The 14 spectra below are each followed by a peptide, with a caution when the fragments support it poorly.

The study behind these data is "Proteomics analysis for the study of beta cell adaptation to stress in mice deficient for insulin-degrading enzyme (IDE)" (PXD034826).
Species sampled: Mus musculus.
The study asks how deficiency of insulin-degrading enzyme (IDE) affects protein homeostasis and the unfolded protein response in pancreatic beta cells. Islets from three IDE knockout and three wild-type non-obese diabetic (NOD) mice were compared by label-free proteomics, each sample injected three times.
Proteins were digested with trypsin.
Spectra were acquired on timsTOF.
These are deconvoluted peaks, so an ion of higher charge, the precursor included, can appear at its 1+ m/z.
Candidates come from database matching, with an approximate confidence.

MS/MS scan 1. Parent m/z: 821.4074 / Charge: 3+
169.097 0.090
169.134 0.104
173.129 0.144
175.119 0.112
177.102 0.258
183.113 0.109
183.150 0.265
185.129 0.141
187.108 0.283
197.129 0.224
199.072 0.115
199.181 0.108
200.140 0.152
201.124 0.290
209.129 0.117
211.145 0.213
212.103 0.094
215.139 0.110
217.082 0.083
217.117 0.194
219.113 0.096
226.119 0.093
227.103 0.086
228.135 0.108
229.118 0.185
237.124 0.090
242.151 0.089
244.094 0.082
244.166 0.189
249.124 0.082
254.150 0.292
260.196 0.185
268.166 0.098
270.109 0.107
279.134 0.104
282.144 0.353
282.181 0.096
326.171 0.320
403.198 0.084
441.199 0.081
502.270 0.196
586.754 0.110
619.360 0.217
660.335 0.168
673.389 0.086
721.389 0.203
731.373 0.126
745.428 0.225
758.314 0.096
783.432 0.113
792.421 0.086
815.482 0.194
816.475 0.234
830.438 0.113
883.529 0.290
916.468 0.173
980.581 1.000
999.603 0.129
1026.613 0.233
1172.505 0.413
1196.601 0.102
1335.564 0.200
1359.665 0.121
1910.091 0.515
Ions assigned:
m/z 260.196: y_2 +LK
m/z 673.389: y_6
m/z 883.529: y_8 +PL
m/z 980.581: y_9 +P
m/z 758.314: b_6
m/z 1172.505: b_9 +WLD
m/z 586.754: b_9²⁺
m/z 1335.564: b_10 +Y
m/z 177.102: a_1
m/z 282.181: internal PLA
Best hit: [Carbamidomethyl]-FSEAEHWLDYFPPLAVQDLK
How sure: very low, 25%
Close rivals: FSEAEH[Carbamidomethyl]WLDYFPPLAVQDLK (very low, 10%)
Same sequence; the site is what is uncertain.

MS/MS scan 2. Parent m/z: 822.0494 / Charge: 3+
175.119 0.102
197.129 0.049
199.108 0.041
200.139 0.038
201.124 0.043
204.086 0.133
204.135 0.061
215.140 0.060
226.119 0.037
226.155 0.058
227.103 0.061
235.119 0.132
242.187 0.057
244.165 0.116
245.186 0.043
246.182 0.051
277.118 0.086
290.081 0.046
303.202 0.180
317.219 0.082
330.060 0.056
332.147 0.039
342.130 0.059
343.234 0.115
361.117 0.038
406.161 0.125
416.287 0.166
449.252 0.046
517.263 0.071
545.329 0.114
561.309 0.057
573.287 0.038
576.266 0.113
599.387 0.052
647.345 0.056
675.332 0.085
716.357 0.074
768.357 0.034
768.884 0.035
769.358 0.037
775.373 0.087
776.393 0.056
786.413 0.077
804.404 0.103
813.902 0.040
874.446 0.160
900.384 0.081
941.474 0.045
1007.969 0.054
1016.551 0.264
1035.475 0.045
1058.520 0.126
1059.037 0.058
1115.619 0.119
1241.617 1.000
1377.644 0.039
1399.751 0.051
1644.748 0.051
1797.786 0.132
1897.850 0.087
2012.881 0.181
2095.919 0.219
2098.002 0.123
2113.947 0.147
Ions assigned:
m/z 199.108: y_3²⁺ +SYK
m/z 647.345: y_12²⁺
m/z 1059.037: y_19²⁺
Best hit: DC[Carbamidomethyl]AVKPC[Carbamidomethyl]HSDEVPDGIKSASYK isolated at M+1
How sure: very low, 35%
Close rivals: none found

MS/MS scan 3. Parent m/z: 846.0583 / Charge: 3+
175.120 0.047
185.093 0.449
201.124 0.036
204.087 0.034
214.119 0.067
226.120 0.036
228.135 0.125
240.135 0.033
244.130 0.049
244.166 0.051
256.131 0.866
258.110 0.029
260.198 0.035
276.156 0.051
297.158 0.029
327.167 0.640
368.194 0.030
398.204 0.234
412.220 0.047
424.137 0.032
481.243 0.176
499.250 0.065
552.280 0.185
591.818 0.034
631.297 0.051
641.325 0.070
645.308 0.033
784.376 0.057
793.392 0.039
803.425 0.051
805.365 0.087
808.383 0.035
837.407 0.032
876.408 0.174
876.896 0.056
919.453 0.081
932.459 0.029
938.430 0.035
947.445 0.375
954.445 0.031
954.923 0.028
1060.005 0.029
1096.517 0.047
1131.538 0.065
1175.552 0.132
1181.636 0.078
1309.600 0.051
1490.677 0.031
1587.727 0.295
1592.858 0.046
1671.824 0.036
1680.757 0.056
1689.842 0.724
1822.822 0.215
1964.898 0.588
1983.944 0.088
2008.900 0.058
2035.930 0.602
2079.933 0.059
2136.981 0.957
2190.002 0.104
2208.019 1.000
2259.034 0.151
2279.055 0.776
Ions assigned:
m/z 175.120: y_1 +R
m/z 805.365: b_7
m/z 1131.538: b_10 +GLR
Best hit: M[Oxidation]ESTSPRGLRC[Carbamidomethyl]PQLC[Carbamidomethyl]SHSGAMR isolated at M+2
How sure: very low, 15%
Close rivals: NPSVGAKDLPC[Carbamidomethyl]TSSC[Carbamidomethyl]TPGNSLESR isolated at M+2 (very low, 15%)
More than one sequence is compatible with the scan.

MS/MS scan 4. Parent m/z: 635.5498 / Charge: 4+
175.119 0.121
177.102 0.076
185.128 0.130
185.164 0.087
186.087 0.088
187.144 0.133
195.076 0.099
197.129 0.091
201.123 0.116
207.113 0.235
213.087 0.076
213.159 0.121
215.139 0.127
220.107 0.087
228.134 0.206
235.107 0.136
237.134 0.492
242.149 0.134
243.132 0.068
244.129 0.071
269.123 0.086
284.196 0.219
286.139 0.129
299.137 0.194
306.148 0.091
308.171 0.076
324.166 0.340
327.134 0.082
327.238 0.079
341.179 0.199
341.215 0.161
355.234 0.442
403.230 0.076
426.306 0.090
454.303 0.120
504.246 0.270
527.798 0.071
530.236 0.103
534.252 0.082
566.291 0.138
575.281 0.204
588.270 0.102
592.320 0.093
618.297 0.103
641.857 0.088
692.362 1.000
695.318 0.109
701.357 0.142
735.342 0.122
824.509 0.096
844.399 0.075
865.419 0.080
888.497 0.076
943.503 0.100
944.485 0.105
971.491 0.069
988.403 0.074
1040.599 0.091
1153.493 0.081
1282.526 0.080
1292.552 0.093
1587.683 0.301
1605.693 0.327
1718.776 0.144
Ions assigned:
m/z 692.362: y_6
m/z 237.134: b_2 +VH
m/z 324.166: b_3 +S
m/z 1153.493: b_11
m/z 695.318: b_13²⁺ +HV
m/z 1605.693: b_15 +SE
m/z 1718.776: b_16 +L
m/z 618.297: b_7-H2O
m/z 1587.683: b_15-H2O
m/z 228.134: internal GAV
m/z 341.179: internal PDK
m/z 504.246: internal PDKY
m/z 575.281: internal PDKYA
Best hit: VHSPSGAVEEC[Carbamidomethyl]HVSELEPDKYAV
How sure: high, 90%
Close rivals: none found
Mods: carbamidomethylation on C11 | Molecular formula: C109H167N29O39S | Theoretical neutral mass: 2538.1697 Da | Cleavages seen: 7 of 22 | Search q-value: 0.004 | From protein: Filamin-B (Flnb, Q80X90)

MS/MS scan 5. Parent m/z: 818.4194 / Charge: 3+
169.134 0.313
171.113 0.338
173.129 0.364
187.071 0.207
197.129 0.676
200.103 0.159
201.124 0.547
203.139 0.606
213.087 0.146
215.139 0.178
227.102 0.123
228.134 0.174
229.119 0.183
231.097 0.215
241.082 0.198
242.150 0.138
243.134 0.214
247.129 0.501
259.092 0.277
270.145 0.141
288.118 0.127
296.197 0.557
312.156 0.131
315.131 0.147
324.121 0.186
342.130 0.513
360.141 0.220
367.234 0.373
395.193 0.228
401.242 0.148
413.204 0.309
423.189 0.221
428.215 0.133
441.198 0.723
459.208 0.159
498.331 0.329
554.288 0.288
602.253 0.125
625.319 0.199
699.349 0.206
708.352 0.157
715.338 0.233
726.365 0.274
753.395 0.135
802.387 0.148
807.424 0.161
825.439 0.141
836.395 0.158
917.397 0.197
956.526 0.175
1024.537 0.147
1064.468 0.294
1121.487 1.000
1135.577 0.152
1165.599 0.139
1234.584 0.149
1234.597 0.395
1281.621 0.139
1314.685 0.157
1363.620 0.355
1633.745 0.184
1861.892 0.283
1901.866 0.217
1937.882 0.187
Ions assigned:
m/z 247.129: y_2 +DL
m/z 259.092: b_2 +EE
m/z 360.141: b_3 +T
m/z 459.208: b_4 +V
m/z 229.119: y_2-H2O
m/z 428.215: y_4-H2O
m/z 1281.621: y_12-NH3
m/z 241.082: b_2-H2O
m/z 342.130: b_3-H2O
m/z 441.198: b_4-H2O
m/z 554.288: b_5-H2O
m/z 625.319: b_6-H2O
m/z 726.365: b_7-H2O
m/z 825.439: b_8-H2O
m/z 1024.537: b_10-H2O
m/z 231.097: a_2
m/z 315.131: internal QAD
Best hit: EETVLATVQALQTASHLSQQADL
How sure: low, 60%
Close rivals: none found

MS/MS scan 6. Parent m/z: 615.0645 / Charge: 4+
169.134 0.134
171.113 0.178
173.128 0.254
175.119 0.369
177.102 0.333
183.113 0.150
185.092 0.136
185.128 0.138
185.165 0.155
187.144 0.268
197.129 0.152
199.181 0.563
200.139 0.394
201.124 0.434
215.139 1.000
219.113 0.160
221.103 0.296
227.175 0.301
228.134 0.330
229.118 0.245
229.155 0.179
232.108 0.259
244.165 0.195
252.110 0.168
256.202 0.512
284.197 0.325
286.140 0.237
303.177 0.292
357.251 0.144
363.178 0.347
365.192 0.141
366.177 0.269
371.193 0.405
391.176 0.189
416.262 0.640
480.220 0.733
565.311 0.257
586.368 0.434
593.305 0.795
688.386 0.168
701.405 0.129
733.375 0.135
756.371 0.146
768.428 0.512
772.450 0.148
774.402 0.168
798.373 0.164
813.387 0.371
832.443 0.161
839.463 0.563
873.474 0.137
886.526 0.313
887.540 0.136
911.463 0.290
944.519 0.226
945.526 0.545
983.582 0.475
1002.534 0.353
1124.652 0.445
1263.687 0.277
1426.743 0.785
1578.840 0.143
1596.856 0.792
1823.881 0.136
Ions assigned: no assignments
Best hit: unknown

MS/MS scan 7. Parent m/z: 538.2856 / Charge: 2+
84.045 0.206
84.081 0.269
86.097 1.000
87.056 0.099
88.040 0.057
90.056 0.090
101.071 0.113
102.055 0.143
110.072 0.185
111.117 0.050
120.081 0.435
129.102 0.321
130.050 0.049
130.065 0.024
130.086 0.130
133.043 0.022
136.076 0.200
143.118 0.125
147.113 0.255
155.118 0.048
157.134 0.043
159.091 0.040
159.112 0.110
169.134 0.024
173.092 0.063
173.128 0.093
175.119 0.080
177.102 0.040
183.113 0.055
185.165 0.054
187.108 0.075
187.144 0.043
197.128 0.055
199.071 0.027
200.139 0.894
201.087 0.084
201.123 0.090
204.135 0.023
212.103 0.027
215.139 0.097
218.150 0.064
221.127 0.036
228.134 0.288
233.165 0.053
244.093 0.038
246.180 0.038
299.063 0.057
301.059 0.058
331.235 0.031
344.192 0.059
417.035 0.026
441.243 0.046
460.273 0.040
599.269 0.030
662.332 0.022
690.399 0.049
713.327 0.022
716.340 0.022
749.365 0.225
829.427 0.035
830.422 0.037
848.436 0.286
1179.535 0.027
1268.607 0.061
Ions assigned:
m/z 147.113: y_1 +K
m/z 218.150: y_2 +A
m/z 331.235: y_3 +L
m/z 460.273: y_4 +E
m/z 662.332: y_6 +SD
m/z 749.365: y_7 +S
m/z 848.436: y_8 +V
m/z 228.134: b_2 +[Carbamidomethyl]-GL
m/z 129.102: y_1-H2O
m/z 130.086: y_1-NH3
m/z 201.123: y_2-NH3
m/z 830.422: y_8-H2O
m/z 87.056: a_1
m/z 200.139: a_2
m/z 159.112: internal VS-CO
m/z 187.108: internal VS
m/z 84.045: E-H2O immonium
m/z 84.081: K-NH3 immonium
m/z 86.097: L/I immonium
m/z 88.040: D immonium
m/z 102.055: E immonium
Best hit: [Carbamidomethyl]-GLVSSDELAK
How sure: moderate, 70%
Close rivals: none found

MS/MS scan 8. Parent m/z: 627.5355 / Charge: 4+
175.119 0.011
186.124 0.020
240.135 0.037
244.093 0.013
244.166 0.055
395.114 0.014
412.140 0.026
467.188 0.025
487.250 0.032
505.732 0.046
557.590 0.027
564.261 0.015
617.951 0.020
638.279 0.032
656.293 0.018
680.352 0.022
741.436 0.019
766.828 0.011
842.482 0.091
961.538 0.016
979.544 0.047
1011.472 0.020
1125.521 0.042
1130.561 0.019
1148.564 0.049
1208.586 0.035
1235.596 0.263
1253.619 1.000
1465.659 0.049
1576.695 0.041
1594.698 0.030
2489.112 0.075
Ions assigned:
m/z 487.250: y_4
m/z 1465.659: y_13
m/z 1594.698: y_14 +E
m/z 617.951: y_16³⁺ +EK
m/z 656.293: b_6
m/z 1576.695: y_14-H2O
m/z 638.279: b_6-H2O
Best hit: EGEKPDEKESGDKPEAQKPNEK plus a calcium ion in place of two protons (+37.947 Da), site not determined
How sure: low, 40%
Close rivals: none found

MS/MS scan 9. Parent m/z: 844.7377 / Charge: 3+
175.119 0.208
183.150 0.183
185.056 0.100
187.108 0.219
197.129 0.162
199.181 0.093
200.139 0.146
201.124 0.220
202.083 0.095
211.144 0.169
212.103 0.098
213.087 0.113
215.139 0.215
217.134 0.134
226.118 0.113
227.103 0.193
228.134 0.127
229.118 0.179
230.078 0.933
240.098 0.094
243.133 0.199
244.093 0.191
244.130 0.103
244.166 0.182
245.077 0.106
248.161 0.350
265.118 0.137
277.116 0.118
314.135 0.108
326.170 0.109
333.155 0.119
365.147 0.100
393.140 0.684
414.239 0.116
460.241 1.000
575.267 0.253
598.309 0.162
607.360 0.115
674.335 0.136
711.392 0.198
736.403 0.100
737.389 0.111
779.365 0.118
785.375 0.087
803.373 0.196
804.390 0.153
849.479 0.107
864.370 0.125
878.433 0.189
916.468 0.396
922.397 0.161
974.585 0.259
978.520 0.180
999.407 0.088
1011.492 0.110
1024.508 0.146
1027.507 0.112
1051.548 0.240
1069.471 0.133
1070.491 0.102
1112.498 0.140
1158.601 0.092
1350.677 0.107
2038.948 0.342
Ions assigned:
m/z 175.119: y_1 +R
m/z 607.360: y_5
m/z 736.403: y_6 +E
m/z 849.479: y_7 +L
m/z 978.520: y_8 +E
m/z 1350.677: y_11 +DEQ
m/z 212.103: b_3²⁺ +[Carbamidomethyl]-LHD
m/z 922.397: b_8
m/z 1069.471: b_9 +F
Best hit: [Carbamidomethyl]-LHDVNNDGFLDEQELEALFTR
How sure: very low, 20%
Close rivals: LH[Carbamidomethyl]DVNNDGFLDEQELEALFTR (very low, 10%)
Same sequence; the site is what is uncertain.

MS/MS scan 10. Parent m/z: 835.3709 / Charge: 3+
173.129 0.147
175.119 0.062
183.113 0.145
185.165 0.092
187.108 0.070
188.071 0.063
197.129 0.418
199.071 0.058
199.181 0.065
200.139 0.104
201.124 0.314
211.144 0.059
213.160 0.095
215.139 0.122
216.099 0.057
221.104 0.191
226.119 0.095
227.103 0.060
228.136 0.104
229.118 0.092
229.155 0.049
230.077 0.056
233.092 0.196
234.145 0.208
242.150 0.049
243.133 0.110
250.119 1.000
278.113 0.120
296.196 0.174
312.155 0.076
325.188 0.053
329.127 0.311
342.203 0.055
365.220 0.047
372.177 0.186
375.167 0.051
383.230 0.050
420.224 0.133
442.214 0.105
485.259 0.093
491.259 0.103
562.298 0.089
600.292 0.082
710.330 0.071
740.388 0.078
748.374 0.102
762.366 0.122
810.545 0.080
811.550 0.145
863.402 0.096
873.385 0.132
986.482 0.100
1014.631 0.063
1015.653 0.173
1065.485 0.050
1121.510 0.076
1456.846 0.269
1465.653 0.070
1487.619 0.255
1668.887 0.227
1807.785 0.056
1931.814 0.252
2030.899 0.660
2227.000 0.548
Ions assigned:
m/z 234.145: y_2 +SK
m/z 420.224: y_3 +W
m/z 491.259: y_4 +A
m/z 562.298: y_5 +A
m/z 748.374: y_6 +W
m/z 863.402: y_7 +D
m/z 1465.653: y_12
m/z 1931.814: y_16
m/z 2030.899: y_17 +V
m/z 1065.485: y_18²⁺ +V
m/z 2227.000: y_19 +P
m/z 278.113: b_2 +NY
m/z 375.167: b_3 +P
m/z 250.119: a_2
m/z 296.196: internal PVV
m/z 383.230: internal PVVS
Best hit: NYPVVSIEDPFDQDDWAAWSK with a sodium ion in place of a proton (+21.982 Da) (unlocalised)
How sure: high, 90%
Close rivals: none found
From protein: Gamma-enolase (Eno2, P17183)

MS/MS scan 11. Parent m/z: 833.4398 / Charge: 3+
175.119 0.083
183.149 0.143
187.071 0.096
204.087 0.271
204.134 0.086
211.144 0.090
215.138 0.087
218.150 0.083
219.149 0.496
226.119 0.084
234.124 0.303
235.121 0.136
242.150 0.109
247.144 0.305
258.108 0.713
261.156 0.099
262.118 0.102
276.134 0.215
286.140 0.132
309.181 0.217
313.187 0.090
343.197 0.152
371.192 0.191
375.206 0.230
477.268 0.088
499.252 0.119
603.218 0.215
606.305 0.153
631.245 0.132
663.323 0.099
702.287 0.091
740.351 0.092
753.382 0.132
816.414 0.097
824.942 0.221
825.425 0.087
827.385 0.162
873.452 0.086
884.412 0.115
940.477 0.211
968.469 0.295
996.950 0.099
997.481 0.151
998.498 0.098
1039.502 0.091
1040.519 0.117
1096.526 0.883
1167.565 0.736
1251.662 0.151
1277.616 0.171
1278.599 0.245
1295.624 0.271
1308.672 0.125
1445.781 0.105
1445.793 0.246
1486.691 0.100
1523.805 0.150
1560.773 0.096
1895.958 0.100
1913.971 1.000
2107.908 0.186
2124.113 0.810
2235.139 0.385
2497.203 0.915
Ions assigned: no assignments
Best hit: unassigned

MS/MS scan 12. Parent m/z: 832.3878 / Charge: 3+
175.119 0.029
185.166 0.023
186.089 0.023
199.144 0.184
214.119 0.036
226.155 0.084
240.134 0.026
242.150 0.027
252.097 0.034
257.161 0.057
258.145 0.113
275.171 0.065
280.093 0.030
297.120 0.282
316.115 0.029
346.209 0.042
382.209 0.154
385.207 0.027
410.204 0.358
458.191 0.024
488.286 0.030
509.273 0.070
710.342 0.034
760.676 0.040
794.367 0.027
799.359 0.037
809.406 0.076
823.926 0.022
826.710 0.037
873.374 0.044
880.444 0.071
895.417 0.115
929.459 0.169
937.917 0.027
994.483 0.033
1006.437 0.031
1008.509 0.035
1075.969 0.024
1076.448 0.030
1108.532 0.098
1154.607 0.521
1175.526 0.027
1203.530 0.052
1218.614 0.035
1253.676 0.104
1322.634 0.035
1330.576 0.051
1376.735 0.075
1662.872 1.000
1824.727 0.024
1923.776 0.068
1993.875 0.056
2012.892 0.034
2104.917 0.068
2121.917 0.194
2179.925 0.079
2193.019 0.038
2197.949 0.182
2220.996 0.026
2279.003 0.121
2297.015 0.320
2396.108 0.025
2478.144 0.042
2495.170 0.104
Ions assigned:
m/z 275.171: y_2 +QK
m/z 488.286: y_4 +NV
m/z 937.917: y_16²⁺
m/z 1006.437: y_17²⁺ +H
m/z 2197.949: y_19 +GE
m/z 2297.015: y_20 +V
m/z 2396.108: y_21 +V
m/z 199.144: b_2 +VV
m/z 1330.576: b_12
m/z 873.374: b_16²⁺
m/z 2121.917: b_19 +YVN
m/z 2220.996: b_20 +V
m/z 257.161: y_2-H2O
m/z 258.145: y_2-NH3
m/z 1993.875: y_17-H2O
m/z 2179.925: y_19-H2O
m/z 2279.003: y_20-H2O
m/z 2104.917: b_19-NH3
m/z 826.710: prec-NH3³⁺
m/z 385.207: internal VVGE
Best hit: VVVGEHNLSQNDGTEQYVNVQK with a calcium ion in place of two protons (+37.947 Da) (unlocalised)
How sure: low, 40%
Close rivals: none found

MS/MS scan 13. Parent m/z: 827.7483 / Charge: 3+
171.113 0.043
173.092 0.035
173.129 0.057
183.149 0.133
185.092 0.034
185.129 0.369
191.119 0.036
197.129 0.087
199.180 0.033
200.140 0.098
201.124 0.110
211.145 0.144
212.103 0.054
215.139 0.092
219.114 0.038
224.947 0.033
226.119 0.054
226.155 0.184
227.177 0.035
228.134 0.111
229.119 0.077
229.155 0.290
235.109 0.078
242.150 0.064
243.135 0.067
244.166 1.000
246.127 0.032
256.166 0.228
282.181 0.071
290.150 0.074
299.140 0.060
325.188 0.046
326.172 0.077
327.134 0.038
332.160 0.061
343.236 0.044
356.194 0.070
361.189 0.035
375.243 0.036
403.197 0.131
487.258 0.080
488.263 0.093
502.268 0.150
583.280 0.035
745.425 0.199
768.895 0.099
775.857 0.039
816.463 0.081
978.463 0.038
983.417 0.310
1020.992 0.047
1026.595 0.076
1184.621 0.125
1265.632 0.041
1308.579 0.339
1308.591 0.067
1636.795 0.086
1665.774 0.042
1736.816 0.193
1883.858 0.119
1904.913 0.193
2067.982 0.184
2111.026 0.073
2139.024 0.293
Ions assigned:
m/z 244.166: y_2 +PK
m/z 343.236: y_3 +V
m/z 745.425: y_7
m/z 816.463: y_8 +A
m/z 1026.595: y_10 +PL
m/z 185.129: b_2 +IA
m/z 256.166: b_3 +A
m/z 983.417: b_10
m/z 1308.579: b_13 +PID
m/z 1665.774: b_16 +FPL
m/z 1736.816: b_17 +A
m/z 1904.913: b_19 +PA
m/z 2067.982: b_20 +Y
m/z 2139.024: b_21 +A
m/z 226.155: y_2-H2O
m/z 2111.026: a_21
m/z 171.113: internal AV
m/z 183.149: internal PI-CO
m/z 191.119: internal AF-CO
m/z 197.129: internal VP
m/z 201.124: internal ID-CO
m/z 211.145: internal PI
m/z 219.114: internal AF
m/z 229.119: internal ID
m/z 235.109: internal AY
m/z 242.150: internal AAV
m/z 282.181: internal PLA
m/z 290.150: internal AAF
m/z 326.172: internal PID
m/z 332.160: internal PAY
m/z 361.189: internal AAFA
m/z 403.197: internal APAY
m/z 502.268: internal PAYAV
Best hit: IAAFADAAVDPIDFPLAPAYAVPK with a calcium ion in place of two protons (+37.947 Da) (unlocalised)
How sure: low, 40%
Close rivals: none found

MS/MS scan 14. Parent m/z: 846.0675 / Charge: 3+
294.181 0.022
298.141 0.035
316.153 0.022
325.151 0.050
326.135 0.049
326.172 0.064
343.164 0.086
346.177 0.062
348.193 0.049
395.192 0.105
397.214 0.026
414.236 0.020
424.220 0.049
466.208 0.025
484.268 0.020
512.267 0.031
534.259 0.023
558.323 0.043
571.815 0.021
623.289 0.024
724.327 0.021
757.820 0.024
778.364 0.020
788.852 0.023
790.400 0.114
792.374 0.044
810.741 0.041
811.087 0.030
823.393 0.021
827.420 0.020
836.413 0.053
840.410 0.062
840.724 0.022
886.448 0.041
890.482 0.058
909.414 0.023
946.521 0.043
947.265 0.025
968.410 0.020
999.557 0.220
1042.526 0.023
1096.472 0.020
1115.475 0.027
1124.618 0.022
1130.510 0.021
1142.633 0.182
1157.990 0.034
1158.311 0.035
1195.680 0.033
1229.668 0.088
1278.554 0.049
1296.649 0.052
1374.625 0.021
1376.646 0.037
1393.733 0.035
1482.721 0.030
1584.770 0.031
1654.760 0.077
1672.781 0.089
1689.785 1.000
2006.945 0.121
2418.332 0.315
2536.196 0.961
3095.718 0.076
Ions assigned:
m/z 1130.510: y_20²⁺
m/z 1654.760: b_15
m/z 2536.196: prec
Best hit: YILSDSSPVPEFPLAYLTSENR + a calcium ion in place of two protons (+37.947 Da) (site open)
How sure: very low, 35%
Close rivals: YQDEC[Carbamidomethyl]QAHTQAKVAKMLEEEK (very low, 5%)
More than one sequence is compatible with the scan.